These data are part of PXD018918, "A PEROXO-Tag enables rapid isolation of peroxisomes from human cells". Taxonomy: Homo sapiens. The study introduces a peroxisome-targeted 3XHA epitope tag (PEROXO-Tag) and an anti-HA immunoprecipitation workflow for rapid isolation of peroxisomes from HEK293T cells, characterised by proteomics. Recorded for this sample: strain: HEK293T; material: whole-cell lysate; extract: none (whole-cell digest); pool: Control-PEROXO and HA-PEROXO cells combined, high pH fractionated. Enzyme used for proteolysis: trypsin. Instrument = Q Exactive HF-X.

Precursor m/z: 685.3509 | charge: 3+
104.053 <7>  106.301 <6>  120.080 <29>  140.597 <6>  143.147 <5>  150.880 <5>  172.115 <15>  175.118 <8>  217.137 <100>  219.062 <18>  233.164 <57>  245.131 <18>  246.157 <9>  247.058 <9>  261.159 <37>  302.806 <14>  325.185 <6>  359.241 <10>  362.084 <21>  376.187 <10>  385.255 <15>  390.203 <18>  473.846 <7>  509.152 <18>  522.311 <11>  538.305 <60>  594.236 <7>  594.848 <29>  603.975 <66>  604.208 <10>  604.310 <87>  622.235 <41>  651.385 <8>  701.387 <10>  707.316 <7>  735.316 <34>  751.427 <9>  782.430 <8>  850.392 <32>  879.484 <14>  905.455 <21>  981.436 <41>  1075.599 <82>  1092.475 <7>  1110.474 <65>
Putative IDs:
- MIPC[+45.9877]DFLIPVQTQHPIR - confident, 99%
Mods: methylthio (MMTS) blocking on C4
Mass error: -0.1 ppm
Intensity explained: 64%
Cleavages seen: 10 of 16
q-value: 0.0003
Protein's organism: Homo sapiens
Residues whose order the peaks leave open: M1-I2, P3-C4, D5-F6, P9-V10, T12-Q13, P15-I16
What each peak is: 175.118 y1, 385.255 y3, 522.311 y4, 751.427 y6, 879.484 y7, 1075.599 y9, 538.305 y9²⁺, 594.848 y10²⁺, 651.385 y11²⁺, 782.430 y13²⁺, 905.455 y15²⁺, 603.975 y15³⁺, 245.131 b2, 217.137 a2, 325.185 int. PVQ, 362.084 int. PC[+45.9877]D, 376.187 int. DFL, 509.152 int. PC[+45.9877]DF, 622.235 int. PC[+45.9877]DFL, 735.316 int. PC[+45.9877]DFLI, 104.053 imm. M, 120.080 imm. F, 604.310 y15³⁺ isotope